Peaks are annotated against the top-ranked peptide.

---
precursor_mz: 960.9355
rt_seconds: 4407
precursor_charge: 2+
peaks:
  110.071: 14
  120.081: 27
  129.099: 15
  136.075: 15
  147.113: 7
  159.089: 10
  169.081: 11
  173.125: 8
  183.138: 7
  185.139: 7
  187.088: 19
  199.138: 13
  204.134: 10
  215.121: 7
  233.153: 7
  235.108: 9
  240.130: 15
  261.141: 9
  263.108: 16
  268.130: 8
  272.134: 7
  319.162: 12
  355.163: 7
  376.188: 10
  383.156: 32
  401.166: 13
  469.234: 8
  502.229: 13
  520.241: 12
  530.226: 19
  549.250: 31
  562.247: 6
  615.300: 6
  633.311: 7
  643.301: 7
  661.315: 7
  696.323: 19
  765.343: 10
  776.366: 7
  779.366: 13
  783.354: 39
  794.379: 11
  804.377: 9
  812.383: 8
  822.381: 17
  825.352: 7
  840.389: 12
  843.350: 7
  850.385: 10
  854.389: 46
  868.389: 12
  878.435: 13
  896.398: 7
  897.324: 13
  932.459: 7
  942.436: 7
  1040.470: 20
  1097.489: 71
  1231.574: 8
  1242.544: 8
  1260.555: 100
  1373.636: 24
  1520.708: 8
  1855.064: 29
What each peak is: y1 = 147.113 | y2 = 204.134 | y3 = 319.162 | y5 = 549.250 | y6 = 696.323 | y7 = 783.354 | y8 = 854.389 | y9 = 1040.470 | y10 = 1097.489 | y11 = 1260.555 | y12 = 1373.636 | y13 = 1520.708 | b4 = 401.166 | b6 = 661.315 | y7-H2O = 765.343 | y11-H2O = 1242.544 | b3-H2O = 268.130 | b4-H2O = 383.156 | b5-H2O = 530.226 | b6-H2O = 643.301 | internal SF = 235.108 | internal DFI = 376.188 | Imm-F = 120.081 | Imm-Y = 136.075
Peptide matches:
1. EGVDFIYGWASFTEDGK (very strong, 99%)
Modified residues: none
Cleavages seen: 12 of 16
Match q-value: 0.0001
Order not fixed by the main ion series: E1-D4, T13-E14

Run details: Peptides were generated by digestion with trypsin.